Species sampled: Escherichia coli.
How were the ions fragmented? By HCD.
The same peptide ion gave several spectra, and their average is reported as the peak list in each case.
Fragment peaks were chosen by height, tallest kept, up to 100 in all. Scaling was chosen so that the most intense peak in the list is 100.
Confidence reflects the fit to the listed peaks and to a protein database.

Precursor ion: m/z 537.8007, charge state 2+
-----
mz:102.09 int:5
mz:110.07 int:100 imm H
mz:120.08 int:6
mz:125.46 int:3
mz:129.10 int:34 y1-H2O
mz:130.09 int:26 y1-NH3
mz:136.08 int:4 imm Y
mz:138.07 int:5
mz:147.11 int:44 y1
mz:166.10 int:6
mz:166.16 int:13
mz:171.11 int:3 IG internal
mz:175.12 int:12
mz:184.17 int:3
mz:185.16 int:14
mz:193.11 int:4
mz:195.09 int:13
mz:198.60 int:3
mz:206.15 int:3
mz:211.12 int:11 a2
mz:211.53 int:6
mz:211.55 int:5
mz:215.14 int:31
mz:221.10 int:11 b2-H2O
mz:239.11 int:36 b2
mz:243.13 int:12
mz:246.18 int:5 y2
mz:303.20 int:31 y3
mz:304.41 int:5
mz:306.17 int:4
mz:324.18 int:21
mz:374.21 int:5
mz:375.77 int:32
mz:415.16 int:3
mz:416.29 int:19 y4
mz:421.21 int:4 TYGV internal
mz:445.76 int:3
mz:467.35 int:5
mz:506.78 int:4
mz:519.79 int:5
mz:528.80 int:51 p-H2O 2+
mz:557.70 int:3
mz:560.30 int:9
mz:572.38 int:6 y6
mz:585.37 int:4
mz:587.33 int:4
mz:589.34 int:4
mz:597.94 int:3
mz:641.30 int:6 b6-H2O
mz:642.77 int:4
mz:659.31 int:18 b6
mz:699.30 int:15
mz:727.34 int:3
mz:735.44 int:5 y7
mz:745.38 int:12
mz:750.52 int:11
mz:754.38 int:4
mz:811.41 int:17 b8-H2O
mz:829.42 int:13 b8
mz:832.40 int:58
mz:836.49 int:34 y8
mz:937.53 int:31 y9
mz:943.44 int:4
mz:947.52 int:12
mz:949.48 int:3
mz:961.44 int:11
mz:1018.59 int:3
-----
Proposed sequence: HTTYGVIGVK, probability 99%
PTMs: none
Elemental formula: C49H79N13O14
Calculated mass: 1073.5869 Da
Backbone bonds with an ion: 8 of 9
Source protein: Small ribosomal subunit protein uS3 (rpsC, P0A7V3)
Organism: Escherichia coli
Residues the ladder does not order: G5-V6